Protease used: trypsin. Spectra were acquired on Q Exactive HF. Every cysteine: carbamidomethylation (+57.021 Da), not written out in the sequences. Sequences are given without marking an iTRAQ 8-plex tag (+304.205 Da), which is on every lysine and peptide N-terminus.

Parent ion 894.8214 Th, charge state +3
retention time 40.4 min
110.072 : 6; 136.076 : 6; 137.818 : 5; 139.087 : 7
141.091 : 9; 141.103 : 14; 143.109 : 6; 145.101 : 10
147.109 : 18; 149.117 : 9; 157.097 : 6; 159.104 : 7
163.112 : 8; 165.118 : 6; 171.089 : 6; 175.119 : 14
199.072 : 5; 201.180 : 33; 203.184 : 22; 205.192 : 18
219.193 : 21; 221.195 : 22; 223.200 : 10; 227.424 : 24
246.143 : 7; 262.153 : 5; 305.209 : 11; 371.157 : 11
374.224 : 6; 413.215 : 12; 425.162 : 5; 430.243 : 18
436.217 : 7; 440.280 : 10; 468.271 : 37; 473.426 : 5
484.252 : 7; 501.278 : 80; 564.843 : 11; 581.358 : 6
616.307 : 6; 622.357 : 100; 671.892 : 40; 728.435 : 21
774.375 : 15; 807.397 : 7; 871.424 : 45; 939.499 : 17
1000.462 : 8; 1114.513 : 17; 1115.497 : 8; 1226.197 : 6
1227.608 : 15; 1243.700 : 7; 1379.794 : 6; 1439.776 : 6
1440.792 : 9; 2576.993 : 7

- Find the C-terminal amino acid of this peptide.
  Arginine (R)

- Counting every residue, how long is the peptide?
  Its length is 19 residues.

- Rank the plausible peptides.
  YIKDDVILNEPSADAPASR (high)

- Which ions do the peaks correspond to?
  175.119 y1
262.153 y2
430.243 y4
501.278 y5
616.307 y6
774.375 y8
871.424 y9
436.217 y9 2+
1000.462 y10
1114.513 y11
1227.608 y12
1439.776 y14
468.271 b1
581.358 b2
564.843 b4 2+
1243.700 b5
622.357 b5 2+
671.892 b6 2+
728.435 b7 2+
413.215 y4-NH3
484.252 y5-NH3
440.280 a1
371.157 internal-PSAD
136.076 imm. Y

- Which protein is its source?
  Integral membrane protein 2 (ITM2B, A0A8C2SD45), residues 133 to 151.

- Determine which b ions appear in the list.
  b1, b2, b4, b5, b6 and b7.